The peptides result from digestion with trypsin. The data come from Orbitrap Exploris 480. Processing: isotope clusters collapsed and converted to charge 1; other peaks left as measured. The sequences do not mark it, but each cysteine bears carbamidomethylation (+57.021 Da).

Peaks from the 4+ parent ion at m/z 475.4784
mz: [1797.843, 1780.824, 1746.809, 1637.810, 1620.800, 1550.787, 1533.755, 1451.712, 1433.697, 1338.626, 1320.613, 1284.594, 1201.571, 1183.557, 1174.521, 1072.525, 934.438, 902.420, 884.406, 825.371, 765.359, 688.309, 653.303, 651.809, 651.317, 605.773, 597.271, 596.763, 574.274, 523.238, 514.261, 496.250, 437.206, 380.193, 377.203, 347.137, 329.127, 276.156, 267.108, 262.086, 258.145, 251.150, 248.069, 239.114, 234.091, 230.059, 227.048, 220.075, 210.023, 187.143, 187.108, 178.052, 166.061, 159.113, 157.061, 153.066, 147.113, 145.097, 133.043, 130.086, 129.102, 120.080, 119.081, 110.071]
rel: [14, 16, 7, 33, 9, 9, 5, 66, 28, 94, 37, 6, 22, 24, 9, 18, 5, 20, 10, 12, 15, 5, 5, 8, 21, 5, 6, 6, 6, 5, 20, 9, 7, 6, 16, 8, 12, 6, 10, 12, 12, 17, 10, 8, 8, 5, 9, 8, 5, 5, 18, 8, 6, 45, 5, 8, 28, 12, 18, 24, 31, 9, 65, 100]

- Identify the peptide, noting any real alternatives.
  1. TCSVLHEGLHNHHTEK, 99%

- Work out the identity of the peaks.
  110.071 Imm-H | 1338.626 y11 | 1451.712 y12 | 159.113 int(SV-CO) | 1320.613 y11-H2O | 1637.810 y14 | 129.102 y1-H2O | 147.113 y1 | 1433.697 y12-H2O | 130.086 y1-NH3 | 1183.557 y10-H2O | 1201.571 y10 | 651.317 y5 | 902.420 y7 | 514.261 y4 | 133.043 Imm-C(cam) | 187.108 int(SV) | 1072.525 y9 | 251.150 int(LH) | 377.203 y3 | 1780.824 y15-NH3 | 765.359 y6 | 1797.843 y15 | 329.127 int(CSV-H2O) | 258.145 y2-H2O | 262.086 b2 | 248.069 int(CS) | 267.108 int(HE) | 496.250 y4-H2O | 1550.787 y13 | 1620.800 y14-NH3 | 239.114 int(HT) | 347.137 int(CSV) | 220.075 int(CS-CO) | 234.091 a2 | 380.193 int(LHE) | 276.156 y2 | 230.059 int(CS-H2O) | 1533.755 y13-NH3